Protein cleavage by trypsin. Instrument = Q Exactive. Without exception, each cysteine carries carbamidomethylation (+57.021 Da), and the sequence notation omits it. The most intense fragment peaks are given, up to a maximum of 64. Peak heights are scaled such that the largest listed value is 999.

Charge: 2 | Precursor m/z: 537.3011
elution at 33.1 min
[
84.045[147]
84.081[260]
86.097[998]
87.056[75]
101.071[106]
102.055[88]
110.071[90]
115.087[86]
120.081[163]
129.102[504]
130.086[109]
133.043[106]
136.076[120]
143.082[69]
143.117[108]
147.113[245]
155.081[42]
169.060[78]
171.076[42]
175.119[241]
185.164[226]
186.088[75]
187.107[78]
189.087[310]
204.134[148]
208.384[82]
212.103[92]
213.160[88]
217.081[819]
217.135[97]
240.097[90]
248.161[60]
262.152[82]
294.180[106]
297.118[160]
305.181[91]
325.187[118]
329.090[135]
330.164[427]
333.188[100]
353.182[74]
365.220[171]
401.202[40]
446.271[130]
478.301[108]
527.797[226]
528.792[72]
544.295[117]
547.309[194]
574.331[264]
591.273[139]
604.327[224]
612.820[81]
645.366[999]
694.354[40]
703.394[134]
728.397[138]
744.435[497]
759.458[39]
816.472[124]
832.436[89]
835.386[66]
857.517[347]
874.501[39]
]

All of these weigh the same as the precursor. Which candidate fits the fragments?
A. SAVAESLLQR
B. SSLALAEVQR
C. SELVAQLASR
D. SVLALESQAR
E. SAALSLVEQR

Option C. Number of matched b and y ions: 2 for A, 1 for B, 10 for C, 2 for D and 1 for E.

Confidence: 0.99
Peak annotations:
* 84.045 = Imm-E-H2O
* 86.097 = Imm-L/I
* 101.071 = Imm-Q
* 102.055 = Imm-E
* 175.119 = y1
* 185.164 = int LV-CO
* 189.087 = a2
* 213.160 = int LV
* 217.081 = b2
* 262.152 = y2
* 330.164 = b3
* 333.188 = y3
* 446.271 = y4
* 528.792 = prec-NH3²⁺
* 574.331 = y5
* 645.366 = y6
* 744.435 = y7
* 857.517 = y8